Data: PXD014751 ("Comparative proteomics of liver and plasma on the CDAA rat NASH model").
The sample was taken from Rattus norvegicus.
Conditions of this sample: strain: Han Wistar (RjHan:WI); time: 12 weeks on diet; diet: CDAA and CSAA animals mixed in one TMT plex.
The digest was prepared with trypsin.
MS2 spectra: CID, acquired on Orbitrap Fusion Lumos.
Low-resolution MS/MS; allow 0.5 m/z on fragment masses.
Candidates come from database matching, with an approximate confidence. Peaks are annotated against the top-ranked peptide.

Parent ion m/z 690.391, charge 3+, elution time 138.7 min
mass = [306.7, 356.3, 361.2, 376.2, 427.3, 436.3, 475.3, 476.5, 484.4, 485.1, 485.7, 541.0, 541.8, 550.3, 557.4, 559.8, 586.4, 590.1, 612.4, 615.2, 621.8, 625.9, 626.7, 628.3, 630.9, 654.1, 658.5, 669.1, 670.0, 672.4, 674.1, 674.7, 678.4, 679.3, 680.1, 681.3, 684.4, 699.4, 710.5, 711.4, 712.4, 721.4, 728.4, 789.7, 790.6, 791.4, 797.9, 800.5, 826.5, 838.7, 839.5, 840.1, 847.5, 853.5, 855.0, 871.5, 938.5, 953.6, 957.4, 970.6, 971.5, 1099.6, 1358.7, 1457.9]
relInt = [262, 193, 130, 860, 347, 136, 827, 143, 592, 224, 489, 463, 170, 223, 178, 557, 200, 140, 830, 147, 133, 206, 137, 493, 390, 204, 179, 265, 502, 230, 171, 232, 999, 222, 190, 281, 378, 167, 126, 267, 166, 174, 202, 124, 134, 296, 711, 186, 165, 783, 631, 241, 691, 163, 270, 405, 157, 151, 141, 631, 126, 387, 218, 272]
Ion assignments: {"376.2": "y1 +K(tmt)", "475.3": "y2 +V", "612.4": "y3 +H", "306.7": "y3++", "711.4": "y4 +V", "356.3": "y4++", "826.5": "y5 +D", "586.4": "b3 +(tmt)-NLE", "699.4": "b4 +L", "800.5": "b5 +T", "871.5": "b6 +A", "1358.7": "b11", "1457.9": "b12 +V", "797.9": "b13++ +H", "847.5": "b14++ +V", "853.5": "b6-H2O", "838.7": "b14-H2O++", "485.7": "y7++ or b7++", "550.3": "y8++ or b8++", "953.6": "b7-NH3 or y7-NH3", "970.6": "y7 or b7", "1099.6": "y8 or b8", "684.4": "prec-H2O+++", "476.5": "y2 isotope"}
Plausible peptides:
1) (tmt)-NLELTAVEGSDVHVK(tmt) | 0.99
Modified residues: a TMT 6/10/11-plex tag on the N-terminus and a TMT 6/10/11-plex tag on K15
Elemental formula: C85[13C]8H155N21[15N]2O29
Monoisotopic mass: 2068.1570 Da
Matched intensity: 47%
Bonds covered: 9 of 14
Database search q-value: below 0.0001
Protein's organism: Rattus norvegicus